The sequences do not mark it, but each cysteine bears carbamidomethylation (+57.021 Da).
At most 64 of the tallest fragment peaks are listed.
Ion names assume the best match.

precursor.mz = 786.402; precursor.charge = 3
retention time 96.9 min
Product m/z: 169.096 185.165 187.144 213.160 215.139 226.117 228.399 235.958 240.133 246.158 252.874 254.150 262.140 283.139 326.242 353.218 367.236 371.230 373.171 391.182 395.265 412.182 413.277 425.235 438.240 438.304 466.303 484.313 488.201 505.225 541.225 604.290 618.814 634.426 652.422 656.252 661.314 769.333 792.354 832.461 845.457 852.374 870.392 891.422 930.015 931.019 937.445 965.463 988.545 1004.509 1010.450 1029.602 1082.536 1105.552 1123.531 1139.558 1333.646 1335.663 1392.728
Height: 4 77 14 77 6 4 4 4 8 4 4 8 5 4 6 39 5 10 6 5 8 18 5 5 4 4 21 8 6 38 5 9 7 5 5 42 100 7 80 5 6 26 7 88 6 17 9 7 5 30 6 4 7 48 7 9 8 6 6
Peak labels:
ion	m/z
internal AP	169.10
a2	185.17
internal IT-CO	187.14
b2	213.16
internal IT	215.14
internal APA	240.13
y2	262.14
internal PAN	283.14
b3	326.24
y3-H2O	373.17
y3	391.18
b4-H2O	395.27
internal PANE	412.18
b4	413.28
b5-H2O	466.30
b5	484.31
y4-NH3	488.20
y4	505.23
internal PANEE	541.23
y5	604.29
internal PANEED	656.25
y6	661.31
y7	792.35
y8	891.42
y17++	937.45
y9	1004.51
y10	1105.55
b11	1139.56
Proposed peptide: VIISAPANEEDITIVMGVNEDK
Confidence in the match: firm
Modified residues: none
Molecular formula: C101H169N25O37S
Matched intensity: 75%
Bonds covered: 14 of 21
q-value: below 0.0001

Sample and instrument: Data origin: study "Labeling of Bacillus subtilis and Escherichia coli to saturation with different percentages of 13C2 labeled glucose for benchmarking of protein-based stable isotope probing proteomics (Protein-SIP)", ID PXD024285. The study's record names Escherichia coli and Bacillus subtilis subsp. subtilis 6051-HGW. Protease used: trypsin. Acquisition details: instrument Q Exactive Plus, fragmentation HCD.